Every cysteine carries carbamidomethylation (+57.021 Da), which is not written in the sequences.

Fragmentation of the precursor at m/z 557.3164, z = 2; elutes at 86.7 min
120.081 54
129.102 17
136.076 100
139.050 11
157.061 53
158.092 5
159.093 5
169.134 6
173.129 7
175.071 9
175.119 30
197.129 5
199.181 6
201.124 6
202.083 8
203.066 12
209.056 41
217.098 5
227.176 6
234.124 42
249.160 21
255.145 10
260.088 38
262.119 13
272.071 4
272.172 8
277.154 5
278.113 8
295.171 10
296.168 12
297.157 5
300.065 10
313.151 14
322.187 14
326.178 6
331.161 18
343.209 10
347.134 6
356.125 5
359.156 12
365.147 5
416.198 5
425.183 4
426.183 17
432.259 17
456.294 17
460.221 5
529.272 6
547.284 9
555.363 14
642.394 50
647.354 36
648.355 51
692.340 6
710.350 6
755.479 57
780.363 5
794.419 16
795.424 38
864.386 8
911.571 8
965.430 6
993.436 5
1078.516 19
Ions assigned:
ion	m/z
y1	175.12
y2	272.17
y3	343.21
y4	456.29
y5	555.36
y6	642.39
y7	755.48
y9	911.57
b2	203.07
b3	260.09
b4	359.16
y1-NH3	158.09
y2-NH3	255.15
a2	175.07
a4	331.16
ID: SDGVLSVIAPR (confident)
PTMs: none
Chemical formula: C48H84N14O16
Share of listed intensity explained: 28%
Cleavages seen: 9 of 10
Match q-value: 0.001
Source protein: Heat shock protein hsp 19.9 (Hsp19.9, Q5R1P7)
Protein positions: 134-144
Precursor neutral mass: 1112.618 Da
Stretches of unproven order: S1-D2

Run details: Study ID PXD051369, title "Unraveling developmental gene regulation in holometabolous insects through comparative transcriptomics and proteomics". Sample: Bombyx mori. The sample: material: whole animal; time: egg, freshly laid (white); stage: egg. The proteins had been digested by trypsin. Spectra from Orbitrap Exploris 480, fragmentation method HCD.